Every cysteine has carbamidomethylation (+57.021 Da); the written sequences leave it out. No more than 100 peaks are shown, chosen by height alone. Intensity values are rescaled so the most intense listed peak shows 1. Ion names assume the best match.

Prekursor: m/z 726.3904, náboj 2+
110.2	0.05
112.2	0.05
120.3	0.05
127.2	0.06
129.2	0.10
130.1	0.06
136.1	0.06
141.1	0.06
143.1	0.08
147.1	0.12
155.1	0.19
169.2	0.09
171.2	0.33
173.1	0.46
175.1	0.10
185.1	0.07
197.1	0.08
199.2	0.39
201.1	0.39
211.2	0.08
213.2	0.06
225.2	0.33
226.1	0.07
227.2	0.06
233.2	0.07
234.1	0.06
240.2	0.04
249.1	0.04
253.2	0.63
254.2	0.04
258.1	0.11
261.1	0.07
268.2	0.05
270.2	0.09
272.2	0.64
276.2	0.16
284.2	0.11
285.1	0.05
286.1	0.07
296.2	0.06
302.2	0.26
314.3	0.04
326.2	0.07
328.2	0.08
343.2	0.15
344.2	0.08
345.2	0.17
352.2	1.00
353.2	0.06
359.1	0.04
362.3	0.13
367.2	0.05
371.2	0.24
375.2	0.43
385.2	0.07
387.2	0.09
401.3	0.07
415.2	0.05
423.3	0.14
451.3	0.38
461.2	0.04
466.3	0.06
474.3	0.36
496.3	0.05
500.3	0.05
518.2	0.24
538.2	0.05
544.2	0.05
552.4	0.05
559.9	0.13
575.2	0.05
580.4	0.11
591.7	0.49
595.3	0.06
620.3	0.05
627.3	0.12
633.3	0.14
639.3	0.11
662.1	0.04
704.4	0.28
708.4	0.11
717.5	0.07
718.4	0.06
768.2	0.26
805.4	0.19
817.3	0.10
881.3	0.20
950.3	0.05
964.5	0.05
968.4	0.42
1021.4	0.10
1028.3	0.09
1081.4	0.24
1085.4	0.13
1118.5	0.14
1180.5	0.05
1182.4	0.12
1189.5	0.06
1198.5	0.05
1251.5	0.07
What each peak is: 147.1 is y1+ +K, 234.1 is y2+ +S, 362.3 is y3+ +Q, 461.2 is y4+ +V, 518.2 is y5+ +G, 633.3 is y6+ +D, 704.4 is y7+ +A, 805.4 is y8+ +T, 968.4 is y9+ +Y, 1081.4 is y10+ +I, 1180.5 is y11+ +V, 201.1 is b2+ +TV, 272.2 is b3+ +A, 371.2 is b4+ +V, 345.2 is y3-NH3+, 500.3 is y5-H2O+, 466.3 is b5-H2O+, 173.1 is a2+, 343.2 is a4+, 717.5 is prec-H2O++, 136.1 is Imm-Y
Possible identities: {"TVAVIYTADGVQSK": "99%"}
Chemical formula: C64H106N16O22
Calculated mass: 1450.7668 Da
Mass error: -0.4 ppm
Explained intensity: 29%
Bonds covered: 12 of 13
From protein: Uncharacterized protein (SPN3US_0065, G5DEF8)
Organism: Salmonella phage
Measured neutral mass: 1450.766 Da
Order not shown by the fragments: T1-V2

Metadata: Taxonomy: Salmonella phage SPN3US. Recorded for this sample: material: cells; medium: M9CA medium with glucose. Enzyme: trypsin. Data acquired on Orbitrap Fusion Lumos. MS2 resolution: low (0.5 m/z tolerance).